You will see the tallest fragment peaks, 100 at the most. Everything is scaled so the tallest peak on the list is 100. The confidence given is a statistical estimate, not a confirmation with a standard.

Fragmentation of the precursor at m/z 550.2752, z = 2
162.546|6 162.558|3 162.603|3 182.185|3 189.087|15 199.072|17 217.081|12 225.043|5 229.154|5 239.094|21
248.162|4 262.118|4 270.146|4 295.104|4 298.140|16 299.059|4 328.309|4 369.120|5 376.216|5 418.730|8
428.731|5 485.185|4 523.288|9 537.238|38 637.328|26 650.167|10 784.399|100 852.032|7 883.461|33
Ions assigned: y2 +TK at 248.162; y3 +Q at 376.216; y4 +F at 523.288; y5 +N at 637.328; y6 +F at 784.399; y7 +V at 883.461; b2 +DT at 217.081; b2-H2O at 199.072; b3-H2O at 298.140; a2 at 189.087; int. FN at 262.118
Proposed sequence: DTVFNFQTK
Assignment confidence: high, 99%
Modified residues: none
Elemental formula: C50H74N12O16
Theoretical neutral mass: 1098.5346 Da
Intensity explained: 63%
Cleavages seen: 6 of 8
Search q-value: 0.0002
Neutral mass: 1098.536 Da

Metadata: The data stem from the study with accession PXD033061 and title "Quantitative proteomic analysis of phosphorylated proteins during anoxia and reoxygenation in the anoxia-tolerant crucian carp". Organism(s): Carassius carassius. Brain tissue lysed, acetone-precipitated, reduced, alkylated and trypsin-digested; phosphopeptides enriched on TiO2; nano-LC C18 50 cm, 180 min gradient; Q Exactive data-dependent top-10 HCD, label-free quantitation. Enzyme: trypsin. The instrument used was Q Exactive.